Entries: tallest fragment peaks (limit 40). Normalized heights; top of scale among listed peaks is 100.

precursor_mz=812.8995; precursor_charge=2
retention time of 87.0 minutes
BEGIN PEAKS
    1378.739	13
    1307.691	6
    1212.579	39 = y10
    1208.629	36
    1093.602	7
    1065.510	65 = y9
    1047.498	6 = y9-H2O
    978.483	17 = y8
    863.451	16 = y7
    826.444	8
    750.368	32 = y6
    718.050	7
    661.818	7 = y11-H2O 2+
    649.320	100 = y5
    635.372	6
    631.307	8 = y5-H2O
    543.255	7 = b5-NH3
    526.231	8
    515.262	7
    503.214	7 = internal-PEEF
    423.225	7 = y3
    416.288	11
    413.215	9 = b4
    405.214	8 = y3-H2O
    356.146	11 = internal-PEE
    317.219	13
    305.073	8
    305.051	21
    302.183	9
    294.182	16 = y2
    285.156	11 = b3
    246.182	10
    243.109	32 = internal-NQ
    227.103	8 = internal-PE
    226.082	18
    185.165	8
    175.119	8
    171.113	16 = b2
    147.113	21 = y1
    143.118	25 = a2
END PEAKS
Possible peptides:
1. GLNQFSDLTPEEFK | firm, 99%
Modified residues: none | Formula: C73H109N17O25 | Precursor error: +3.9 ppm | Backbone bonds with an ion: 11 of 13 | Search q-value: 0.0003 | Protein: Protein CTLA-2-alpha (Ctla2a, P12399) | Protein positions: 87-100 | Organism: Mus musculus | Peptide ends: one end was not made by the enzyme | Order taken from the database: G1-L2, P10-E11

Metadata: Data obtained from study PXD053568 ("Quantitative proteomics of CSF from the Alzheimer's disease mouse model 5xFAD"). Sample organism: Mus musculus. The sample: material: cerebrospinal fluid. The protease used was trypsin. Fragmentation was carried out by HCD, with Q Exactive HF as the instrument.